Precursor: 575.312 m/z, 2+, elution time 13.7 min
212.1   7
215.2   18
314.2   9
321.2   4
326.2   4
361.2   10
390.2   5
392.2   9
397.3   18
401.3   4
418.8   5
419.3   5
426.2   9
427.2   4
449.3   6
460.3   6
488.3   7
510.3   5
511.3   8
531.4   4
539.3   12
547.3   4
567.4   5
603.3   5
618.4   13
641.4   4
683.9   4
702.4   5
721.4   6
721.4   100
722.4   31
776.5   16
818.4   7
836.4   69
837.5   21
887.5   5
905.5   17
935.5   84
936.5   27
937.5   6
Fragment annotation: y3 +YSK = 397.3; y4 +I = 510.3; y6 +PN = 721.4; y6++ = 361.2; y7 +D = 836.4; y7++ = 418.8; y8 +V = 935.5; b2 +TI = 215.2; b3 +V = 314.2; y7-H2O = 818.4; a4 = 401.3; y6 isotope = 722.4; y7 isotope = 837.5; y8 isotope = 936.5
Candidate: TIVDPNIYSK
Conf.: confident, 99%
Other possibilities: -
Elemental formula: C52H84N12O17 | Bonds covered: 5 of 9 | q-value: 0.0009 | Protein's organism: Saccharomyces cerevisiae | Neutral mass: 1148.609 Da | Residues whose order the peaks leave open: T1-I2, P5-N6, Y8-K10

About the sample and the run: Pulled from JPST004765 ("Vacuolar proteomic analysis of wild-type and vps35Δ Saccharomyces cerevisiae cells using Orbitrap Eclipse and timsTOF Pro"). The analysed material came from Saccharomyces cerevisiae. Vacuoles isolated from stationary-phase yeast cells; label-free LC-MS/MS acquired on Orbitrap Eclipse and timsTOF Pro for cross-validation. Conditions of this sample: strain: BY4741; material: isolated vacuoles; genotype: vps35 deletion; time: stationary phase. Proteolysis: trypsin. The fragment scans are low resolution (about ±0.5 m/z).